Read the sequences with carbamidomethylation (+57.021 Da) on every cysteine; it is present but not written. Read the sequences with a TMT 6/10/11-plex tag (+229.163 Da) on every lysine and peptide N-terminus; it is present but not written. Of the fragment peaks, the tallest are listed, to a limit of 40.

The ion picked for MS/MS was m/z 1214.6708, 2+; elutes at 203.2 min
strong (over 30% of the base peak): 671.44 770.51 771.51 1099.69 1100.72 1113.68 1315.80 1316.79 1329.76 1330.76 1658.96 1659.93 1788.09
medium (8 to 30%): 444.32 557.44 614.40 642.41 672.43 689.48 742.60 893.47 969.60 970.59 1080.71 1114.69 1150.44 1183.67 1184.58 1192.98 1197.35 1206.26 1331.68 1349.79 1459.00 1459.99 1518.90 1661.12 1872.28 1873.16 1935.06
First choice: TLINVPMDSEPPSEISLK
Match probability: 90%
Modifications: only the fixed ones
Molecular formula: C102[13C]8H184N22[15N]2O34S
Calculated monoisotopic mass: 2427.3337 Da
Bond coverage: 7 of 17
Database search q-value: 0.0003
Species: Rattus norvegicus
Measured neutral mass: 2427.327 Da
Order taken from the database: T1-L2, P6-D8, S9-E10, P11-E14, I15-K18
Identified fragments: b2+ at 444.32, b3+ at 557.44, b4+ at 671.44, b4+ iso1 at 672.43, y4+ at 689.48, a5+ at 742.60, b5+ at 770.51, b5+ iso1 at 771.51, a7+ at 970.59, y8+ at 1099.69, y8+ iso1 at 1100.72, b8+ at 1113.68, b8+ iso1 at 1114.69, b9-NH3+ at 1183.67, b9-NH3+ iso1 at 1184.58, y10+ at 1315.80, y10+ iso1 at 1316.79, b10+ at 1329.76, b10+ iso1 at 1330.76, y13+ at 1658.96, y13+ iso1 at 1659.93

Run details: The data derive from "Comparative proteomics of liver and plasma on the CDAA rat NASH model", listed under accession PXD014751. Organism: Rattus norvegicus. Experimental condition: strain: Han Wistar (RjHan:WI); time: 12 weeks on diet; diet: CDAA and CSAA animals mixed in one TMT plex. Digested with trypsin. The fragmentation method was CID, and the measurements were made on Orbitrap Fusion Lumos. The fragment scans are low resolution (about ±0.5 m/z).